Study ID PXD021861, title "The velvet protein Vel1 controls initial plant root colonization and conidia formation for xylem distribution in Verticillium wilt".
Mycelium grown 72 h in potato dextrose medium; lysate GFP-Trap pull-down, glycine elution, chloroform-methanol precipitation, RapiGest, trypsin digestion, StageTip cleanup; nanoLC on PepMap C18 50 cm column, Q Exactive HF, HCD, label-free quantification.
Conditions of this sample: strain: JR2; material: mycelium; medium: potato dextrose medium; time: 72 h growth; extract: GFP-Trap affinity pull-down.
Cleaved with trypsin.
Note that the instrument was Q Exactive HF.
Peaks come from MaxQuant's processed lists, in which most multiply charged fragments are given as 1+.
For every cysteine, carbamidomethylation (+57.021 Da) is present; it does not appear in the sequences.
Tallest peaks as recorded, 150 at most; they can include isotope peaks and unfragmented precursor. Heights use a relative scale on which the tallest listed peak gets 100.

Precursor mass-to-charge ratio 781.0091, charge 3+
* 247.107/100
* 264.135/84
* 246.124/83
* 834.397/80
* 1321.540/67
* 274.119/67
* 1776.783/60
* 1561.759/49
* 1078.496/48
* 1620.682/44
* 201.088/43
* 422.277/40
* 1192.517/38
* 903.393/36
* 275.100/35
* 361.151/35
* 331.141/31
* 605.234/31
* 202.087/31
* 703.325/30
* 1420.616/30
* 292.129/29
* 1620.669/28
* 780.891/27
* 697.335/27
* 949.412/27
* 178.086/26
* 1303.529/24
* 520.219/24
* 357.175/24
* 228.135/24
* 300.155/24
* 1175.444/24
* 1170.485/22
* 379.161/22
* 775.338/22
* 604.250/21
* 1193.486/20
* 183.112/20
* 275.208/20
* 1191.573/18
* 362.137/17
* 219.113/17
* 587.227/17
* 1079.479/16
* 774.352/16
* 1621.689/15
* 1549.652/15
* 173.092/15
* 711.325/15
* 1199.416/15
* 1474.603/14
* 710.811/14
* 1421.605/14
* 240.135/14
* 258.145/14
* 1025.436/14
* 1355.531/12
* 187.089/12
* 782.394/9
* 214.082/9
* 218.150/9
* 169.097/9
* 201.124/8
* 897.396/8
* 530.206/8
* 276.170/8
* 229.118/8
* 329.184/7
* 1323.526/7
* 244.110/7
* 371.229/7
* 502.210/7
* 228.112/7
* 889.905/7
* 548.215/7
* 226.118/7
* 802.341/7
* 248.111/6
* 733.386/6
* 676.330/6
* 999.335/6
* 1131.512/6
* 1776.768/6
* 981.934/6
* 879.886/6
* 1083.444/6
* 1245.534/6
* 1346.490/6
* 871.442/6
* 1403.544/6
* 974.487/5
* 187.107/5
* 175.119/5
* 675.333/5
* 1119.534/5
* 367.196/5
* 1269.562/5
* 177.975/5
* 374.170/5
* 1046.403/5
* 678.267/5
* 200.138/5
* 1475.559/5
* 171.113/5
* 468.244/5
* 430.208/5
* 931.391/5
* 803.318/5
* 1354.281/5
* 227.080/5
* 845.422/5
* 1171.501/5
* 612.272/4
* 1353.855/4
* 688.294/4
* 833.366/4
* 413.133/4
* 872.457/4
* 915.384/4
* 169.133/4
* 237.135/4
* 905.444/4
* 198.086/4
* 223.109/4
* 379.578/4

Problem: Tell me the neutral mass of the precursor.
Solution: It is 2340.005 Da, since (m/z − 1.00728) × 3 gives that value.

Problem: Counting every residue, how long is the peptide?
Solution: The peptide is 19 residues long.

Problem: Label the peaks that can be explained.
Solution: {"275.208": "y2 +KK", "422.277": "y3 +F", "697.335": "y5 +CD", "834.397": "y6 +H", "949.412": "y7 +D", "1192.517": "y9 +NE", "1321.540": "y10 +E", "1420.616": "y11 +V", "710.811": "y11 2+", "1549.652": "y12 +E", "775.338": "y12 2+", "1620.682": "y13 +A", "1776.783": "y15 +GV", "981.934": "y16 2+ +W", "1025.436": "y17 2+ +S", "292.129": "b2 +QY", "379.161": "b3 +S", "931.391": "y7-H2O", "1303.529": "y10-H2O", "802.341": "y13-NH3 2+", "879.886": "y15-H2O 2+", "274.119": "b2-H2O", "275.100": "b2-NH3", "361.151": "b3-H2O", "362.137": "b3-NH3", "548.215": "b4-NH3", "604.250": "b5-H2O", "605.234": "b5-NH3", "703.325": "b6-H2O", "774.352": "b7-H2O", "903.393": "b8-H2O", "1131.512": "b10-H2O", "1245.534": "b11-H2O", "264.135": "a2", "171.113": "int VA", "173.092": "int AE-CO", "201.088": "int AE", "201.124": "int EV-CO", "228.135": "int GVA", "229.118": "int EV", "244.110": "int WG", "276.170": "int FK", "300.155": "int VAE", "331.141": "int SWG", "357.175": "int GVAE", "430.208": "int SWGV", "1621.689": "y13 M+1"}

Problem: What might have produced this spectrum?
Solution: QYSWGVAEVENEDHCDFKK (confidence 0.99)

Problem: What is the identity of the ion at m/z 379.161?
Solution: The ion b3 gives the peak at m/z 379.161; it corresponds to the first 3 residues (QYS), charge 1+.

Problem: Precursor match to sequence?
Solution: theoretical_mz=781.0112; error=-2.7 ppm.

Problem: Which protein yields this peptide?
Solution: Septin-type G domain-containing protein (BJF96_g1481, A0A2J8FKX2), residues 252 to 270.

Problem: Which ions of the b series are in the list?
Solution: b2 and b3.